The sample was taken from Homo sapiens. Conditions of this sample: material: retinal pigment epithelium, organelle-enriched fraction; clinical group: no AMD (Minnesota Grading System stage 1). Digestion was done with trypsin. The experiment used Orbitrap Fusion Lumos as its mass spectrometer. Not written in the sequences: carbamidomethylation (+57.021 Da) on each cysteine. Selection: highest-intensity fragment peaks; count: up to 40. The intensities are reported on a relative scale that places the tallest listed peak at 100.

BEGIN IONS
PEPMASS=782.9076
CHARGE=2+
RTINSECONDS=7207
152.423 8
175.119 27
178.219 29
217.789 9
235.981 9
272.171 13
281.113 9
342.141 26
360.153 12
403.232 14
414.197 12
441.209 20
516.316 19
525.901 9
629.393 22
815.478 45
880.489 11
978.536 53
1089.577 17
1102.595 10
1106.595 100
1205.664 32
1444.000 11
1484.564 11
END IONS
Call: SGNTVQYWLLLDR
Match confidence: almost certain, 99%
PTMs: none | Molecular formula: C71H109N19O21 | Monoisotopic mass: 1563.8045 Da | Backbone bonds with an ion: 8 of 12 | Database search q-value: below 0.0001 | Protein match: Disheveled-associated activator of morphogenesis 1 (DAAM1, Q9Y4D1) | Taxon: Homo sapiens | Residues whose order the peaks leave open: S1-T4, L11-D12
Identified fragments:
- 175.119: y1
- 342.141: b4-H2O
- 360.153: b4
- 403.232: y3
- 441.209: b5-H2O
- 516.316: y4
- 629.393: y5
- 815.478: y6
- 978.536: y7
- 1089.577: y8-NH3
- 1106.595: y8
- 1205.664: y9